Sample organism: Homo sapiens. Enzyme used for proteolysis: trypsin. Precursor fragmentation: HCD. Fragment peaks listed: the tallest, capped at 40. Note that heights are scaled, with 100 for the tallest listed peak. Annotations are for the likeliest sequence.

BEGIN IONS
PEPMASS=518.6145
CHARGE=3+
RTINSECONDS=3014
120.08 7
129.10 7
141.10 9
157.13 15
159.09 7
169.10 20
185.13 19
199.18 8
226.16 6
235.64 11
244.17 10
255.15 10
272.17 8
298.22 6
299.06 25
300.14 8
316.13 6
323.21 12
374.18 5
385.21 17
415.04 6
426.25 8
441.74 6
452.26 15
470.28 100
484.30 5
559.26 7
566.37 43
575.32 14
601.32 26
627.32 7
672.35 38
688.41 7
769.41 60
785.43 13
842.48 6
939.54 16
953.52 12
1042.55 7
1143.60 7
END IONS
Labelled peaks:
- 272.17: y(2) +PR
- 470.28: y(4) +PT
- 235.64: y(4)++
- 601.32: y(5) +M
- 769.41: y(7) +PA
- 385.21: y(7)++
- 559.26: b(4)
- 785.43: b(6) +IL
- 441.74: b(7)++ +P
- 953.52: b(8) +A
- 255.15: y(2)-NH3
- 452.26: y(4)-H2O
- 141.10: int PA-CO
- 169.10: int PA
- 300.14: int PAM
- 316.13: int WE
- 159.09: imm W
Proposed sequence: N[Deamidated]KWEILPAMPTPR (confident, 99%)
Monoisotopic mass: 1552.8072 Da; Error: +9.3 ppm; Share of listed intensity explained: 54%; Bond coverage: 6 of 12; Protein: Kelch domain-containing protein 8A (KLHDC8A, Q8IYD2); Taxon: Homo sapiens; Precursor neutral mass: 1552.822 Da; Stretches of unproven order: N1-E4, P10-T11, P12-R13